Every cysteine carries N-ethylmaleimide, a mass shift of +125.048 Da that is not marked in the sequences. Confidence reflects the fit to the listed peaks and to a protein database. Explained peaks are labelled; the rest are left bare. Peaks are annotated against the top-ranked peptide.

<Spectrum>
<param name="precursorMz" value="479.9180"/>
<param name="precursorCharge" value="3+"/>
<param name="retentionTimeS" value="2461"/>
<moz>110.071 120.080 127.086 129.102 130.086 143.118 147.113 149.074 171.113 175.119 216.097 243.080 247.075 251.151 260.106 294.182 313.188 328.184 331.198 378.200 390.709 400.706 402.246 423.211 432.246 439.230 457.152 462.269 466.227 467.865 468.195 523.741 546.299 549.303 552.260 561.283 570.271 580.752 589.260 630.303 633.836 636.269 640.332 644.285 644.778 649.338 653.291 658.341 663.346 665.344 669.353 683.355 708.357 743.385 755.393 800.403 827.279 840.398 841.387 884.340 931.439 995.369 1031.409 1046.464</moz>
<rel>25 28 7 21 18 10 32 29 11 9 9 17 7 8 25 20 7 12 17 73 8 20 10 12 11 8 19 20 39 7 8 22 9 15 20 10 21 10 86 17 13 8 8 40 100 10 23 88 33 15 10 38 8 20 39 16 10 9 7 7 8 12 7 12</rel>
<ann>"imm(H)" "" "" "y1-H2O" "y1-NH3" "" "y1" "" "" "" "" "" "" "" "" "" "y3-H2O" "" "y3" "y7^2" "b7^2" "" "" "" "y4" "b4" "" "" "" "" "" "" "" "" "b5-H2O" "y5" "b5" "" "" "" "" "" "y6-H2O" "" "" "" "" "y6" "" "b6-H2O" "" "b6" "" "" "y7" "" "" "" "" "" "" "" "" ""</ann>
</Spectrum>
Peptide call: TLHSMLPPETPSK - 0.99
Error: -0.8 ppm; Intensity explained: 35%; Cleavages seen: 8 of 12; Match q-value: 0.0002

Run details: Species listed for the study: Yarrowia lipolytica and Rhodotorula toruloides. Sample details: strain: IFO0880; material: cells; method: label-free data-dependent acquisition, Orbitrap Fusion Lumos. Cleavage enzyme: trypsin. The fragmentation method was HCD.